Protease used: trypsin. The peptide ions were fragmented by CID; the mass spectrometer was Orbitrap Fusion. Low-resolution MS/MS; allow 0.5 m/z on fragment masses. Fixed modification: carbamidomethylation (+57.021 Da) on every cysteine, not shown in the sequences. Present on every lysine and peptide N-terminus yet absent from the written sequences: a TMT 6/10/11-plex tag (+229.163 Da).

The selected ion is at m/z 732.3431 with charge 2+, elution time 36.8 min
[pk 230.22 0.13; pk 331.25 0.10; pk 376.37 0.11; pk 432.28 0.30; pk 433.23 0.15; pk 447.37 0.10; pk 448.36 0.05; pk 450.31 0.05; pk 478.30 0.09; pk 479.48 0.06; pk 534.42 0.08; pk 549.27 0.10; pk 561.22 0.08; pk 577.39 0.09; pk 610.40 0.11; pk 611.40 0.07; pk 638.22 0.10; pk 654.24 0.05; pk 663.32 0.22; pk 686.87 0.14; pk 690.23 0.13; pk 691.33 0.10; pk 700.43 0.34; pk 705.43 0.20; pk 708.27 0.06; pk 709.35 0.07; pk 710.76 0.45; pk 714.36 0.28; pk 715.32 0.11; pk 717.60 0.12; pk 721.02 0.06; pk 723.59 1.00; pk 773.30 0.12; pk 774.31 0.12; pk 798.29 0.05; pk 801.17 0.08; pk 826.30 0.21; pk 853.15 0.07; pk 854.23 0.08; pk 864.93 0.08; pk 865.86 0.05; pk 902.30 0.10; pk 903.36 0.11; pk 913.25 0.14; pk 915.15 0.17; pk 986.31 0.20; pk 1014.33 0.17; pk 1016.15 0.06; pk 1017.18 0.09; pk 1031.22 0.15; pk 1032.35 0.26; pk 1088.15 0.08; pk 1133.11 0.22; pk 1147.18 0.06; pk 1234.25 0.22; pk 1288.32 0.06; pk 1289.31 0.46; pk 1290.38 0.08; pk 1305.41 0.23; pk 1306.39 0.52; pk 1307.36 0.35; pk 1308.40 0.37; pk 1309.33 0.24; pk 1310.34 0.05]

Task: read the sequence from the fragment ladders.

With m/z 732.3431 and charge 2+, the precursor has a neutral mass of 1462.672 Da.

y ions read from the C-terminal end; the starting point is water plus a proton (19.018):
y ion 638.22: +619.20 = a gap, not read here
y ion 801.17: +162.95 = Y
y ion 915.15: +113.98 = N
y ion 986.31: +71.16 = A
y ion 1133.11: +146.80 = F
Delta mass, final y ion to intact peptide (MH+): 330.57 = T with the terminal +229.16

Reading the b ions from the N-terminus, with a proton (1.007) as the start:
b1 331.25: +330.24 = T with the terminal +229.16
b2 478.30: +147.05 = F
b3 549.27: +70.97 = A
b4 663.32: +114.05 = N
b5 826.30: +162.98 = Y
b6 913.25: +86.95 = S
b7 1014.33: +101.08 = T
b9 1289.31: +274.98 = possibly C(+57.02) + D, or F + Q, or M(+15.99) + Q (order not shown)
What is left from the last b ion to MH+ less water: 156.36 = R

Together the steps give TFANYST[274.98]R, with each open stretch written as its mass.

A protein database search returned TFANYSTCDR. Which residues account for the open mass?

274.98: C(cam)D, 275.058 by calculation
The peptide's calculated mass is 1462.671 Da.

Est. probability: 99%
Marked peaks:
mz,ion
331.25,b(1)
450.31,a(2)
478.30,b(2)
549.27,b(3)
638.22,y(5)
663.32,b(4)
723.59,precursor-H2O++
798.29,a(5)
801.17,y(6)
826.30,b(5)
913.25,b(6)
915.15,y(7)
986.31,y(8)
1014.33,b(7)
1133.11,y(9)
1289.31,b(9)
1290.38,b(9) M+1